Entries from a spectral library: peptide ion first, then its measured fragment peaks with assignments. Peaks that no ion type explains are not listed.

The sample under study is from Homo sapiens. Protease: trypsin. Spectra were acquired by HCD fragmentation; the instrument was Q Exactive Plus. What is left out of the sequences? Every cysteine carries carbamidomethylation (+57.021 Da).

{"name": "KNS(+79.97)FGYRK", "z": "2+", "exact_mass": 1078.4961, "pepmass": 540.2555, "ions": [[101.108, 7, "a1"], [112.087, 2, "imm. R-NH3"], [120.080, 2, "imm. F"], [129.102, 100, "y1-H2O"], [129.112, 3, "imm. R"], [130.086, 6, "y1-NH3"], [136.076, 6, "imm. Y"], [147.112, 5, "y1"], [225.134, 2, "b2-H2O"], [226.118, 16, "b2-NH3"], [243.145, 29, "b2"], [303.213, 2, "y2"], [312.165, 5, "b3-H3PO4"], [370.200, 2, "y6-H3PO4(2+)"], [418.211, 3, "b7-H3PO4(2+)"], [427.219, 23, "y7-H3PO4(2+)"], [491.266, 36, "parent-H3PO4(2+)"], [523.298, 16, "y4"], [670.365, 22, "y5"], [739.386, 36, "y6-H3PO4"], [835.415, 5, "b7-H3PO4"], [853.430, 54, "y7-H3PO4"]]}
Confidence: 0.99

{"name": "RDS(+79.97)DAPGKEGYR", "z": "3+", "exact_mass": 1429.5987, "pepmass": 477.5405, "ions": [[102.055, 4, "imm. E"], [112.087, 34, "imm. R-NH3"], [136.076, 64, "imm. Y"], [141.102, 5, "internal-AP-CO"], [155.081, 13, "internal-PG"], [157.108, 7, "y1-H2O"], [158.092, 14, "y1-NH3"], [169.097, 6, "internal-AP"], [175.119, 75, "y1"], [186.124, 15, "internal-GK"], [226.120, 5, "internal-APG"], [272.135, 18, "b2"], [283.176, 8, "internal-PGK"], [326.674, 6, "y5(2+)"], [341.154, 15, "b3-H3PO4"], [395.205, 41, "y3"], [403.712, 46, "y7(2+)"], [430.224, 6, "y8-H2O(2+)"], [439.228, 17, "y8(2+)"], [444.879, 24, "parent-H3PO4(3+)"], [456.183, 100, "b4-H3PO4"], [506.235, 8, "y4-H2O"], [524.247, 53, "y4"], [527.221, 37, "b5-H3PO4"], [554.163, 26, "b4"], [625.198, 14, "b5"], [652.336, 17, "y5"], [681.296, 5, "b7-H3PO4"], [709.362, 49, "y6"], [806.412, 18, "y7"]]}
Confidence: 0.99

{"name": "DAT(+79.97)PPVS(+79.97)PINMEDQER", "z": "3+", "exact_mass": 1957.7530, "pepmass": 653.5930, "ions": [[101.071, 21, "imm. Q"], [102.055, 36, "imm. E"], [104.053, 25, "imm. M"], [159.076, 82, "a2"], [175.119, 79, "y1"], [183.149, 30, "internal-PI-CO"], [187.071, 38, "b2"], [211.144, 11, "internal-PI"], [270.108, 40, "b3-H3PO4"], [304.161, 12, "y2"], [368.085, 38, "b3"], [432.216, 66, "y3"], [547.246, 63, "y4"], [658.277, 14, "y5-H2O"], [676.287, 76, "y5"], [747.357, 28, "y13-H3PO4(2+)"], [807.327, 49, "y6"], [904.342, 37, "y7-NH3"], [921.371, 100, "y7"]]}
Confidence: 0.99